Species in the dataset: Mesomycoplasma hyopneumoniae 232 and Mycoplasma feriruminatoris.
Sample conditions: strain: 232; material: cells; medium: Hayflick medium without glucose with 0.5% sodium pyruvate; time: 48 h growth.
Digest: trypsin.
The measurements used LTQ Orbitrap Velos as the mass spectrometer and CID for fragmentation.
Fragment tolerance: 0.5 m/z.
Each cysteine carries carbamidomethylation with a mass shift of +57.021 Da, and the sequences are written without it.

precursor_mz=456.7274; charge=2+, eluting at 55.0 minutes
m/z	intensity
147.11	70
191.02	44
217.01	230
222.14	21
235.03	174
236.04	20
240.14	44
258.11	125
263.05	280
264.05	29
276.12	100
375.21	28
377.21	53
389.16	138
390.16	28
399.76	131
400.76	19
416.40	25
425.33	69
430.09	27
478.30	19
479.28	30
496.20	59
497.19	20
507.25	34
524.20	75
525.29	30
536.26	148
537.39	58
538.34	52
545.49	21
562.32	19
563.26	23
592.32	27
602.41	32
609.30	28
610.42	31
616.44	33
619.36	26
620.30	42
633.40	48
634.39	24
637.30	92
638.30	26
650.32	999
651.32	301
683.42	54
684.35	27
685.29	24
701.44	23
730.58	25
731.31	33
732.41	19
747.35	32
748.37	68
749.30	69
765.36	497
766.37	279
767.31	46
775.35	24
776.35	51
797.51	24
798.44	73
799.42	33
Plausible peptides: {"FDNFIEK": "99%"}
Modified residues: none
Calculated mass: 911.4389 Da
Error: +1.5 ppm
Explained intensity: 65%
Species: Mesomycoplasma hyopneumoniae
Residues the ladder does not order: none
What each peak is:
650.32,y5
765.36,y6
651.32,y5 isotope
263.05,b2
235.03,a2
536.26,y4
389.16,y3
258.11,y2-H2O
276.12,y2
637.30,b5
524.20,b4
147.11,y1
749.30,b6-NH3
496.20,a4
537.39,y4 isotope
377.21,b3
620.30,b5-NH3
507.25,b4-NH3
747.35,y6-H2O
525.29,b4 isotope
609.30,a5
390.16,y3 isotope
619.36,b5-H2O
638.30,b5 isotope